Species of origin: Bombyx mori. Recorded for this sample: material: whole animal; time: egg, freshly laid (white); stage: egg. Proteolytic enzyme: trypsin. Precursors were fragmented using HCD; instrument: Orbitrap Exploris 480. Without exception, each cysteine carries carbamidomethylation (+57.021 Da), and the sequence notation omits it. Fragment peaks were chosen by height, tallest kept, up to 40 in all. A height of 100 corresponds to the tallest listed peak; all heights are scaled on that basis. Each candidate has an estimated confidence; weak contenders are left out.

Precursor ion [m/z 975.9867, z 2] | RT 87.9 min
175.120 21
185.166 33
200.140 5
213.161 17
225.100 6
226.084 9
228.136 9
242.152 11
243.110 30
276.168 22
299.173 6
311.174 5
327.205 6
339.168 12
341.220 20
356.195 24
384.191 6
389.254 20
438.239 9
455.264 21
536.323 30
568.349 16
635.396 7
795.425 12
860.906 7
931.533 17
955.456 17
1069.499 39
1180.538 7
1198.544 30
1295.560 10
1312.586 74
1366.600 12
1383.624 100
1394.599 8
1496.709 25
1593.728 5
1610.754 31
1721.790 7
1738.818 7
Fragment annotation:
1383.624  y11
1312.586  y10
1069.499  y8
185.166  a2
1610.754  y13
243.110  internal-QN
1198.544  y9
536.323  y4
1496.709  y12
356.195  internal-IQN
276.168  y2
455.264  b4
175.120  y1
341.220  b3
389.254  y3
213.161  b2
955.456  y7
568.349  b5
795.425  y6
1366.600  y11-NH3
242.152  internal-IQ
1295.560  y10-NH3
228.136  internal-NL
438.239  b4-NH3
1738.818  y14
1721.790  y14-NH3
860.906  y14-H2O++
635.396  y5
1180.538  y9-H2O
299.173  internal-NLA
1593.728  y13-NH3
200.140  internal-NL-CO
Likeliest peptide: VIQNLANENCCVFLTR, 0.99
Molecular formula: C82H135N25O26S2
Precursor error: +7.0 ppm
Explained intensity: 91%
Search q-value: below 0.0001
Order not shown by the fragments: V1-I2